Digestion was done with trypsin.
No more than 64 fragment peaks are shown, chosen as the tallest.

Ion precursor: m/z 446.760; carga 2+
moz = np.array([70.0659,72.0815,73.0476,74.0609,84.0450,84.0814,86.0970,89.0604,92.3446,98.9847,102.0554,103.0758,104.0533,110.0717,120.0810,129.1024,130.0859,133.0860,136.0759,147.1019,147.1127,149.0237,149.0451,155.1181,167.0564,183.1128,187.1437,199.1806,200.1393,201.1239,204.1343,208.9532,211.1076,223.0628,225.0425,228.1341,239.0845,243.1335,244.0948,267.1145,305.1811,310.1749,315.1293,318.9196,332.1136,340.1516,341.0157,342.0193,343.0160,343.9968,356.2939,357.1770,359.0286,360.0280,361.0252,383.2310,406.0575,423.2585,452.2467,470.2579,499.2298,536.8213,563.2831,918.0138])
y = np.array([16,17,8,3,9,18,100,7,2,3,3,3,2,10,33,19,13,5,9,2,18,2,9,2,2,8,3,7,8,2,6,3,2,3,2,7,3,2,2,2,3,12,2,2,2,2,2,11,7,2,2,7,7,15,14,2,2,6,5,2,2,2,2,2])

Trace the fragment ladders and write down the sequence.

The precursor appears at m/z 446.760 with charge 2+; its neutral mass is 891.505 Da.

y series, C-terminal residue first, counted from water plus a proton (19.018):
y1 147.1127: +128.0949 = K
y2 310.1749: +163.0622 = Y
y3 423.2585: +113.0836 = L/I
Step from the final y ion to the whole peptide (MH+): 469.25 = an unresolved gap

b ladder as read from the N-terminus, with a proton (1.007) as the base:
b2 228.1341: +227.1268 = tentatively A + R, or L/I + N, or Q + V, order unknown
b3 357.1770: +129.0429 = E
b4 470.2579: +113.0809 = L/I
MH+ minus water minus the last b ion: 404.24 = an unresolved gap

That gives {227.1268}ELLYK; these steps do not settle the rest. L stands for leucine or isoleucine, which have the same mass.

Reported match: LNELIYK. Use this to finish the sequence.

227.1268 = LN (calculated 227.127)
Calculated mass 891.507 Da; observed 891.505 Da.

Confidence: very strong, 98%
Assigned peaks: 84.0450 [imm E-H2O]; 84.0814 [imm K-NH3]; 86.0970 [imm L/I]; 102.0554 [imm E]; 129.1024 [y1-H2O]; 130.0859 [y1-NH3]; 136.0759 [imm Y]; 147.1127 [y1]; 200.1393 [a2]; 211.1076 [b2-NH3]; 228.1341 [b2]; 310.1749 [y2]; 340.1516 [b3-NH3]; 357.1770 [b3]; 423.2585 [y3]; 452.2467 [b4-H2O]; 470.2579 [b4]